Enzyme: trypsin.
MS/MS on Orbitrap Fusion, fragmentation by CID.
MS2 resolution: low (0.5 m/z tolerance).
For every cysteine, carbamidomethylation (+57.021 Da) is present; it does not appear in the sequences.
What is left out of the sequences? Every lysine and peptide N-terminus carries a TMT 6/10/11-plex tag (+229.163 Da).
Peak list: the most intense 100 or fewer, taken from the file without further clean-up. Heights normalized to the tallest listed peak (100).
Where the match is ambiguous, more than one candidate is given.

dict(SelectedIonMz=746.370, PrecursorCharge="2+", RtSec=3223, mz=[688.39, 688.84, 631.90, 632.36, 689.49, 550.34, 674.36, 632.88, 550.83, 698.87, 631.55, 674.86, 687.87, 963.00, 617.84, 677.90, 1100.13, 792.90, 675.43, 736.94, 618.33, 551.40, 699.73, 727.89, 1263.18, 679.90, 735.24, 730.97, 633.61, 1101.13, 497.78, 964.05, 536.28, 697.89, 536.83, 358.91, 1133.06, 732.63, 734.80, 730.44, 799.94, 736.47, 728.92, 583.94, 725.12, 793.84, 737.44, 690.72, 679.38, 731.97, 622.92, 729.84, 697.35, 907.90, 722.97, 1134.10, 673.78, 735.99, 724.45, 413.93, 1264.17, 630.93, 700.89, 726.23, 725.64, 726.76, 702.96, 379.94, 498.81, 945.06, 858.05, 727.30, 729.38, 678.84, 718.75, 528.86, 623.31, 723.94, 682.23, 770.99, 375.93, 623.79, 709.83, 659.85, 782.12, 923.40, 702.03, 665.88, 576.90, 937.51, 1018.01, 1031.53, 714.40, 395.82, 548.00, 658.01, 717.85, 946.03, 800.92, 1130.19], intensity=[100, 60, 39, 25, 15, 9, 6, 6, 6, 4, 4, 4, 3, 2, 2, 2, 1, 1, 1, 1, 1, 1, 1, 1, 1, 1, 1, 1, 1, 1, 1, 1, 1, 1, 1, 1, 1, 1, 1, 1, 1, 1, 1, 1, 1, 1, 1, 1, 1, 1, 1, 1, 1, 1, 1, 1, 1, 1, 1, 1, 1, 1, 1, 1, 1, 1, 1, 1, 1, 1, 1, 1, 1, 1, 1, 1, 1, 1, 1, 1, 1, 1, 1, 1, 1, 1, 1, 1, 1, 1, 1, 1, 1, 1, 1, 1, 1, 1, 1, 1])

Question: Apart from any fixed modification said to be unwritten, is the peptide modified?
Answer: No, none to report.

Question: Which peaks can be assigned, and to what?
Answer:
b4 698.87
b6 963.00
b7^2+ 550.34
b8^2+ 631.90
b9^2+ 688.39
b4 isotope 699.73
b6 isotope 964.05

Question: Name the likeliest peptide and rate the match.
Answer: EPQDTYHYLP (fairly high, 95%)